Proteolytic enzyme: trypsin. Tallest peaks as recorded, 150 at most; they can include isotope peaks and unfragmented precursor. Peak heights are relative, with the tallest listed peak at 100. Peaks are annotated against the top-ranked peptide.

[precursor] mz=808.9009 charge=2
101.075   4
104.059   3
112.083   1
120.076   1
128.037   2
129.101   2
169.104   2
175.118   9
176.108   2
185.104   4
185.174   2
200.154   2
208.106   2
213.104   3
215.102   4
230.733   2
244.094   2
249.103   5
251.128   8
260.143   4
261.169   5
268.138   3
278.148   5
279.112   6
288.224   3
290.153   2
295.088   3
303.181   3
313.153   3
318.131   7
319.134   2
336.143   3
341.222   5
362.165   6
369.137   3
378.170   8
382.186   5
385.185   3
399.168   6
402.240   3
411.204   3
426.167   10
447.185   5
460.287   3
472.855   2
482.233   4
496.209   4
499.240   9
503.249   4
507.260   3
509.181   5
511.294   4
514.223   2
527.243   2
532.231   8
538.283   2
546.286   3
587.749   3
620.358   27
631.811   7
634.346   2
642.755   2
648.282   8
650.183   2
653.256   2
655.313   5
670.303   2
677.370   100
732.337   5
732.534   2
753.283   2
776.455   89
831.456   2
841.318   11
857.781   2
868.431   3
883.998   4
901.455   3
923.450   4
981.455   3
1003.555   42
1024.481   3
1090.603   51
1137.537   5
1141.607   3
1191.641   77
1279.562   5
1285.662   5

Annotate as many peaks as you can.
175.118 = y1 +R; 303.181 = y2 +Q; 620.358 = y5 +GFL; 677.370 = y6 +G; 776.455 = y7 +V; 1003.555 = y9 +NL; 1090.603 = y10 +S; 1191.641 = y11 +T; 279.112 = b2 +MF; 426.167 = b3 +M(ox); 546.286 = y4-NH3; 509.181 = b4-H2O; 1137.537 = b11-CH4SO; 251.128 = a2

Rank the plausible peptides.
MFM(ox)TSNLVGGFLQR
Reliability: 0.85

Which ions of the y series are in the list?
y1, y2, y5, y6, y7, y9, y10 and y11.